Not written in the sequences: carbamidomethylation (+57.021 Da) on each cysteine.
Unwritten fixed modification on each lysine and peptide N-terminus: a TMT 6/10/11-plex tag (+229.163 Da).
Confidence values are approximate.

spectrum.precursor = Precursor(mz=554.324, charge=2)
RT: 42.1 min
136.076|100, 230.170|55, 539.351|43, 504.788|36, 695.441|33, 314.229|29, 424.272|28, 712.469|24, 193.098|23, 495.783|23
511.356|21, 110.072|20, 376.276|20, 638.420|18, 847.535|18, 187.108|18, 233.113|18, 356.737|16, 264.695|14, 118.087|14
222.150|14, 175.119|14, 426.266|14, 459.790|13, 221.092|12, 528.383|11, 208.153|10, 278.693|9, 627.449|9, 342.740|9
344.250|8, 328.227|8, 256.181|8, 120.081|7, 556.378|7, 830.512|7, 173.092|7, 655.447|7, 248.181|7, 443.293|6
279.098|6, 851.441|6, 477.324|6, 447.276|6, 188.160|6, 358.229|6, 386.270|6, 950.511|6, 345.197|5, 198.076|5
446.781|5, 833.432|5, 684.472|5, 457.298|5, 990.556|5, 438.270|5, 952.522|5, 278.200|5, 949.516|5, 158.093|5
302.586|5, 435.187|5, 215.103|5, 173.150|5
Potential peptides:
- RGIVGYDV	99%
Modifications: only the fixed ones; Molecular formula: C47[13C]4H83N12[15N]O14; Monoisotopic mass: 1106.6287 Da; Explained intensity: 54%; Cleavages seen: 7 of 7; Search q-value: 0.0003; Measured neutral mass: 1106.633 Da
Ion assignments: y1 = 118.087; y2 = 233.113; b1 = 386.270; b2 = 443.293; b3 = 556.378; b4 = 655.447; b4++ = 328.227; b5 = 712.469; b5++ = 356.737; b6++ = 438.270; b7 = 990.556; b7++ = 495.783; y2-H2O = 215.103; y4-H2O = 435.187; b2-NH3 = 426.266; b3-NH3 = 539.351; b4-NH3 = 638.420; b5-NH3 = 695.441; a3 = 528.383; a4 = 627.449; a5 = 684.472; int. GY-CO = 193.098; int. GY = 221.092; int. YD = 279.098; immonium Y = 136.076; tag ion = 230.170

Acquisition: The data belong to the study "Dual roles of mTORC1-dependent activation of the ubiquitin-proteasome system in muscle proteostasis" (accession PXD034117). The specimen is from Mus musculus. Experimental condition: material: skeletal muscle. Cleavage enzyme: trypsin. Spectra were acquired on Q Exactive HF.